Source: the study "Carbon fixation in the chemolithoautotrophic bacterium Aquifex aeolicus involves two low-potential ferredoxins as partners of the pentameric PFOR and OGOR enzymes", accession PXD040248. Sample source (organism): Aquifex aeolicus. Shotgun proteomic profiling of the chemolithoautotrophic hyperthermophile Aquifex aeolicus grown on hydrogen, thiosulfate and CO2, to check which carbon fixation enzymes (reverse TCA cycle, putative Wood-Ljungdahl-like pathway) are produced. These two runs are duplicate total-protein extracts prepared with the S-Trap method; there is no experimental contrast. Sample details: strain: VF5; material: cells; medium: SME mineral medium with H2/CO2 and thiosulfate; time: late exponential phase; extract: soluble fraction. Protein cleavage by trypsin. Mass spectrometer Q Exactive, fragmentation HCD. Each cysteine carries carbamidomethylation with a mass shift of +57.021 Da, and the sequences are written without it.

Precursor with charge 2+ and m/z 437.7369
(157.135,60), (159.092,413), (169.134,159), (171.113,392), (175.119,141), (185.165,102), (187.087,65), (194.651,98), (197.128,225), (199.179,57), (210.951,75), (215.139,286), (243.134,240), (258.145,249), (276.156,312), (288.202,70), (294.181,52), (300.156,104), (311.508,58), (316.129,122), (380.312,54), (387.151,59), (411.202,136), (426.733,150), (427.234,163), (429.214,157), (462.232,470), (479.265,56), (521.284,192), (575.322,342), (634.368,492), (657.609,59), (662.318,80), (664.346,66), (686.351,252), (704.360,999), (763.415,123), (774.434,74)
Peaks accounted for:
- y2, 276.156
- y3, 462.232
- y4, 575.322
- y5, 704.360
- b2, 171.113
- b3, 300.156
- y2-H2O, 258.145
- y5-H2O, 686.351
- int. IE-CO, 215.139
- int. IE, 243.134
- int. WE, 316.129
- int. ELW-H2O, 411.202
- int. ELW, 429.214
- imm. W, 159.092
Suggested sequence: GIELWEK
Match probability: 0.95
Next best: none
PTMs: none | Molecular formula: C41H63N9O12 | Theoretical neutral mass: 873.4596 Da | Mass error: -0.4 ppm | Intensity explained: 62% | Bonds covered: 4 of 6 | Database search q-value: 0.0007 | Protein match: DNA-directed DNA polymerase (dpbF, O67416) | Residues: 147-153 | Organism: Aquifex aeolicus